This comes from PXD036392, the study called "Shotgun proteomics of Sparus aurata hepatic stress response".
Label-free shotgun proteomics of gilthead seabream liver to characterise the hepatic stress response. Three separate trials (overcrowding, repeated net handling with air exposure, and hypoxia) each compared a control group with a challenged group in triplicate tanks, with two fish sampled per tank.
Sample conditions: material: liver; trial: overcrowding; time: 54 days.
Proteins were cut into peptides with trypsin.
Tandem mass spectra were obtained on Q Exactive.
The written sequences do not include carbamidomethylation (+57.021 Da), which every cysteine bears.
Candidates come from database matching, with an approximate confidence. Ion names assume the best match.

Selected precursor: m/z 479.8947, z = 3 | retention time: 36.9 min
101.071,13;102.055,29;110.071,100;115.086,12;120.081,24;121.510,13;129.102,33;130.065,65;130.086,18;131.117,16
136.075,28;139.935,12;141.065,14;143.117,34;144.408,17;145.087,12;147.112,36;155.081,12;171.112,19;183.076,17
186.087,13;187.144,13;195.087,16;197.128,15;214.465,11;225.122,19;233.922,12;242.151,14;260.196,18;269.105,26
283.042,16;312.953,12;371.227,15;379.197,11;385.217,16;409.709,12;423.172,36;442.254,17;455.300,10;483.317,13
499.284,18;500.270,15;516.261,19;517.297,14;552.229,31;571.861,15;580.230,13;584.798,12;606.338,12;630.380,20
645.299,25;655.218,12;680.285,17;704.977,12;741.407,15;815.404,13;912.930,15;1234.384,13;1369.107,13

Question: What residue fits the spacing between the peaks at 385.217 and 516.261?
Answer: The step is 131.044; methionine (M) has residue mass 131.040 and matches it.

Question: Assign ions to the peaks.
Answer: 147.112 is y1 +K, 385.217 is y3 +HT, 516.261 is y4 +M, 645.299 is y5 +E, 815.404 is y7 +GL, 195.087 is b2 +HG, 552.229 is b5 +NWG, 680.285 is b7 +AG, 129.102 is y1-18, 130.086 is y1-17, 186.087 is internal GAG, 242.151 is internal AGL, 102.055 is imm(E), 110.071 is imm(H)

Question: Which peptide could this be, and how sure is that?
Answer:
#1 HGNWGAGLEMHTK | firm

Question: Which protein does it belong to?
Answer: Betaine homocysteine methyltransferase 6 (BHMT6, A0A0A6YZ07), residues 321 to 333 (shared; other genes: 1).

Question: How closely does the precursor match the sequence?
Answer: That is an error of +0.2 ppm, since the calculated m/z is 479.8946.